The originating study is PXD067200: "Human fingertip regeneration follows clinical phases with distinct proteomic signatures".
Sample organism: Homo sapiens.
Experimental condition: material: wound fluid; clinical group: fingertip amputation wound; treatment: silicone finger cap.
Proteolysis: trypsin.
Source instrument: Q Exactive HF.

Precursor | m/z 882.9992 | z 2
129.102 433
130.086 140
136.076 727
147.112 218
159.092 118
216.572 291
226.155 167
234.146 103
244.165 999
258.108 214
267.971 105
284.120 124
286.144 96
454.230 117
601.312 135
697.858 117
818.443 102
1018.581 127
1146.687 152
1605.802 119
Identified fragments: y1 +K = 147.11; y2 +P = 244.17; y10 = 1146.69; b3 +GEA = 258.11; b8 = 818.44; y1-H2O = 129.10; y1-NH3 = 130.09; y2-H2O = 226.16; Imm-Y = 136.08
ID: GEAFTLKATVLNYLPK
Confidence in the match: 0.90
Chemical formula: C83H133N19O23
Mass error: +0.9 ppm
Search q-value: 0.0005
Observed mass: 1763.984 Da